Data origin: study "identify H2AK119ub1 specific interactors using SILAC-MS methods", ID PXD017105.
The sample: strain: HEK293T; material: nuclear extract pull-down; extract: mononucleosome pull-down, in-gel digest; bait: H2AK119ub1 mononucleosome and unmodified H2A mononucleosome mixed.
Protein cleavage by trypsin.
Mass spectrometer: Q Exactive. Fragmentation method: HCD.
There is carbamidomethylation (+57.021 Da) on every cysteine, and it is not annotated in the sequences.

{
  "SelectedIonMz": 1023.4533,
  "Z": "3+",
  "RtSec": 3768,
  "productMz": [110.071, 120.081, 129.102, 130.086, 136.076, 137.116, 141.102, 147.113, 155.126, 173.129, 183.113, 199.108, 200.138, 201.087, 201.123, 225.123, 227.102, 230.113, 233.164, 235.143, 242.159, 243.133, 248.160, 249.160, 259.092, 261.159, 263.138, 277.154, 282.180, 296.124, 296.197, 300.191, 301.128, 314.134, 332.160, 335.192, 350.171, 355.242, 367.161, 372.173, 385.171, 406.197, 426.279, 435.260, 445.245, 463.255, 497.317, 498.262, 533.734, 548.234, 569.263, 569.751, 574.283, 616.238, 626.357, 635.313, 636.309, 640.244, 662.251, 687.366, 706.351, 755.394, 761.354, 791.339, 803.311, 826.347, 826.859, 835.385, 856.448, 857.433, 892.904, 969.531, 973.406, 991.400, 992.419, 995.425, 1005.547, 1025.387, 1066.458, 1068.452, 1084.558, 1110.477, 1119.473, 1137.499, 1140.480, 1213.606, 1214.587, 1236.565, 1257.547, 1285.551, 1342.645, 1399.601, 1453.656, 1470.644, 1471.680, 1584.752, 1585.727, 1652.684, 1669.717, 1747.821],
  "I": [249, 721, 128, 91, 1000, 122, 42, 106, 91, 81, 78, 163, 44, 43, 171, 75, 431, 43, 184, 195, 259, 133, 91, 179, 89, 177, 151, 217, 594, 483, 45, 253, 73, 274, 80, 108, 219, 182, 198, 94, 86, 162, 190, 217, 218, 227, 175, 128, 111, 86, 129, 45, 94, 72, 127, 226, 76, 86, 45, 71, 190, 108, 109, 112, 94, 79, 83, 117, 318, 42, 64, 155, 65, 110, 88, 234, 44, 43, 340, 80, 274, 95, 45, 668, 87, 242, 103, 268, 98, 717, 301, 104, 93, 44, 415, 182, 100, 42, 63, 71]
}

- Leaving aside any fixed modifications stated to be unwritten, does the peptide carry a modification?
  Negative.

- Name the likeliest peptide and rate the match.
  {"FLAEYHDDFFPESAYVAACEAHYSTK": "99%"}

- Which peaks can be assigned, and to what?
  136.076 [Imm-Y], 120.081 [Imm-F], 1285.551 [b10], 1137.499 [y10], 296.124 [PES-H2O internal], 1066.458 [y9], 314.134 [PES internal], 1236.565 [y11], 110.071 [Imm-H], 995.425 [y8], 635.313 [y5], 706.351 [y6], 233.164 [a2], 261.159 [b2], 129.102 [y1-H2O], 835.385 [y7], 533.734 [y9^2], 761.354 [b6], 335.192 [y3], 147.113 [y1], 1257.547 [a10], 130.086 [y1-NH3], 248.160 [y2], 385.171 [PESA internal], 548.234 [PESAY internal], 973.406 [b8-H2O], 1669.717 [b14]

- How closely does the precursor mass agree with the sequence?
  Against the calculated m/z of 1023.4518, the error is +1.5 ppm.

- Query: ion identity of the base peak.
  For m/z 136.076, the assignment is Imm-Y: the immonium ion of tyrosine.